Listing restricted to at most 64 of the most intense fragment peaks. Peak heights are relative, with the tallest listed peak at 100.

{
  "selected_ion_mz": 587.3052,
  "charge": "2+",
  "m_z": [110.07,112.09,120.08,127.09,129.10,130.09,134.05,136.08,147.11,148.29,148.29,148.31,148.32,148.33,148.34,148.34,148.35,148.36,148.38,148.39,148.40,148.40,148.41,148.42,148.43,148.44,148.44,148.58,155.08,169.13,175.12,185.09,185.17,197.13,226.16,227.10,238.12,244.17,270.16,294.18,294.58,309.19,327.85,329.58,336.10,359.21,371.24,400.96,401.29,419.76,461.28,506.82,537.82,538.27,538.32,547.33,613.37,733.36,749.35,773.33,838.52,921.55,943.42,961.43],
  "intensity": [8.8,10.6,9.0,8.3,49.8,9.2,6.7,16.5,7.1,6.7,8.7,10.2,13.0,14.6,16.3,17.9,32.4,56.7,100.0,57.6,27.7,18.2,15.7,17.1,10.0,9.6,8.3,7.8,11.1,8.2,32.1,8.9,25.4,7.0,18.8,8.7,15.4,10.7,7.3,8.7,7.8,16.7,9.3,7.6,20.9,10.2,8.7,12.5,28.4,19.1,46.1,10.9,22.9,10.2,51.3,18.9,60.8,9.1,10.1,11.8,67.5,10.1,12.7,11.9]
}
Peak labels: 175.12 y_1 +R, 401.29 y_3 +LL, 613.37 y_5 +PD, 371.24 y_6^2 +K, 838.52 y_7 +P, 419.76 y_7^2, 155.08 b_2 +GP, 336.10 b_3 +T[Phospho], 773.33 b_7, 921.55 y_8-98, 461.28 y_8-98^2, 238.12 b_3-98, 127.09 a_2, 538.32 precursor-98^2, 112.09 imm R-17
Proposed peptide: GPT[Phospho]PKPDLLR
Probability: 0.99
Other candidates: none found
Mods: phosphorylation on T3; Chemical formula: C49H85N14O17P; Precursor mass error: +0.3 ppm; Measured neutral mass: 1172.596 Da; Residues the ladder does not order: G1-P2, P6-D7

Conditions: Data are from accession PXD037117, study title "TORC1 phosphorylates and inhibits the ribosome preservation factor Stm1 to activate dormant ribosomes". Species listed for the study: Saccharomyces cerevisiae and Homo sapiens. Sample conditions: extract: phosphopeptides (Fe(III)-IMAC enrichment). The peptides were measured on Orbitrap Fusion Lumos.